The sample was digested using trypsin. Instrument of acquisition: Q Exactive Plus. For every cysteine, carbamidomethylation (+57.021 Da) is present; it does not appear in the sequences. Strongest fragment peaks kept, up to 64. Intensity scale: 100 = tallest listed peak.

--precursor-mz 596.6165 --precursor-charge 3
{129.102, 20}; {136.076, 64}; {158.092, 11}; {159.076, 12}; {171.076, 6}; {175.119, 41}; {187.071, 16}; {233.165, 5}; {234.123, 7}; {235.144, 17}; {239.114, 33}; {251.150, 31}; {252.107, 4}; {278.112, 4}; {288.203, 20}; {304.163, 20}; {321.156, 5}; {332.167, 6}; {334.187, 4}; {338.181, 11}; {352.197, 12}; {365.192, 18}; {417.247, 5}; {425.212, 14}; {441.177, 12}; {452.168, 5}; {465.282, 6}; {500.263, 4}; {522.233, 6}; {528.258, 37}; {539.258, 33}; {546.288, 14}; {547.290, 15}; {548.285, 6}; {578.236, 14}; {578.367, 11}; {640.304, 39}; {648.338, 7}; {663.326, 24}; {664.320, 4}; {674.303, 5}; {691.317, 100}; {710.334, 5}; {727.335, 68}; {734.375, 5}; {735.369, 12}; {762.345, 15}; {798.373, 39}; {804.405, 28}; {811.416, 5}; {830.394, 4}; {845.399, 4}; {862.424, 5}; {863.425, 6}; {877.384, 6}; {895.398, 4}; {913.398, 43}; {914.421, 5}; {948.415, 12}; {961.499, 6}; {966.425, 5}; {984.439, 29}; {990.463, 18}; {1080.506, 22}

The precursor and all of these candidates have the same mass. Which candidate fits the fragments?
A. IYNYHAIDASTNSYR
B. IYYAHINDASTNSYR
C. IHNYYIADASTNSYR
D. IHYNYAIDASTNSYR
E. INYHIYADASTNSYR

Selected: C, IHNYYIADASTNSYR. Ion types: b and y; matched: 11 for A, 9 for B, 15 for C, 13 for D and 12 for E.

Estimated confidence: firm
Assigned peaks: 691.317 = b5, 727.335 = y6, 136.076 = Imm-Y, 913.398 = y8, 175.119 = y1, 798.373 = y7, 640.304 = y5, 528.258 = b4, 539.258 = y4, 251.150 = b2, 984.439 = y9, 804.405 = b6, 663.326 = a5, 1080.506 = y10-NH3, 990.463 = b8, 365.192 = b3, 187.071 = internal-AD, 425.212 = y3, 578.236 = internal-HNYY, 441.177 = internal-NYY, 159.076 = internal-AS, 158.092 = y1-NH3, 338.181 = y2, 522.233 = y4-NH3, 674.303 = b5-NH3, 966.425 = y9-H2O, 321.156 = y2-NH3, 252.107 = internal-HN, 500.263 = a4, 278.112 = internal-NY, 895.398 = y8-H2O